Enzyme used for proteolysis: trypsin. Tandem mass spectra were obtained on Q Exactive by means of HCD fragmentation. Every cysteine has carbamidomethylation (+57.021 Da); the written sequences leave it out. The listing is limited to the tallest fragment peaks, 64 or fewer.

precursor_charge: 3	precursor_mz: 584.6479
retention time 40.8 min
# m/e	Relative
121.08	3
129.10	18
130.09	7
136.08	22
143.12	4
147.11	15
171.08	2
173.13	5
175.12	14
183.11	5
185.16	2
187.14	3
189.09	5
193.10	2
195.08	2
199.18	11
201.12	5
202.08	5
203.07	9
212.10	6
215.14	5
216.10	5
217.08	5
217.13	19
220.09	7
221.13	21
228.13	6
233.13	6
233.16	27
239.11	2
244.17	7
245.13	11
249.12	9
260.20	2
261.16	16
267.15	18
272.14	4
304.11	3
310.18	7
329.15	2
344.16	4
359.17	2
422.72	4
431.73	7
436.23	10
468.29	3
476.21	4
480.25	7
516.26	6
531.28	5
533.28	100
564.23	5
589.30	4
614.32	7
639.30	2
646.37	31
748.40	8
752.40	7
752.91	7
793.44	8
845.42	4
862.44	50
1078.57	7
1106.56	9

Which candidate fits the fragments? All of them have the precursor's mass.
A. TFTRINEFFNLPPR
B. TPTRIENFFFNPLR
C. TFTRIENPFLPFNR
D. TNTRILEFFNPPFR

Final answer: C, TFTRIENPFLPFNR.

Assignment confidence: 99%
Peak annotations: 533.28 -> y4; 862.44 -> b7; 646.37 -> y5; 233.16 -> internal-FL-CO; 221.13 -> a2; 267.15 -> y4²⁺; 261.16 -> internal-FL; 175.12 -> y1; 245.13 -> b4-NH3²⁺; 436.23 -> y3; 1106.56 -> b9; 249.12 -> b2; 793.44 -> y6; 748.40 -> b6; 480.25 -> b8²⁺; 431.73 -> b7²⁺; 1078.57 -> a9; 212.10 -> internal-NP; 516.26 -> y4-NH3; 272.14 -> y2-NH3; 422.72 -> b7-H2O²⁺; 845.42 -> b7-NH3; 359.17 -> internal-NPF